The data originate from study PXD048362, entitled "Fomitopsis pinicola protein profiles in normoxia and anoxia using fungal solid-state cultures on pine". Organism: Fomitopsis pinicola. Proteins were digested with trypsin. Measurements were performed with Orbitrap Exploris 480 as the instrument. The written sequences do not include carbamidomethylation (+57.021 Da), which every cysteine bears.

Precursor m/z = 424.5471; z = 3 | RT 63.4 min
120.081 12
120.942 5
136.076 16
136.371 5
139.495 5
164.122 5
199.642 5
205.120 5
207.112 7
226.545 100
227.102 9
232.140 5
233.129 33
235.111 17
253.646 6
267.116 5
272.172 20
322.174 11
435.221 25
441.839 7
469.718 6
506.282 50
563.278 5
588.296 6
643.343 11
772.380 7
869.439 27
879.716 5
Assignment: PYAAPEHPHPR (99%)
PTMs: none
Monoisotopic mass: 1270.6207 Da
Precursor mass error: -1.0 ppm
Matched intensity: 53%
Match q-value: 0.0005
Protein: Amine oxidase (FOMPIDRAFT_102040, S8EXF9)
Residues: 367-377
Observed mass: 1270.619 Da
Order not fixed by the main ion series: P1-A4, P10-R11
Ion assignments:
ion	m/z
immonium Y	136.076
y3++	205.120
PE internal	227.102
a2	233.129
y4++	253.646
y2	272.172
y5++	322.174
y7++	435.221
y4	506.282
y5	643.343
y6	772.380
y7	869.439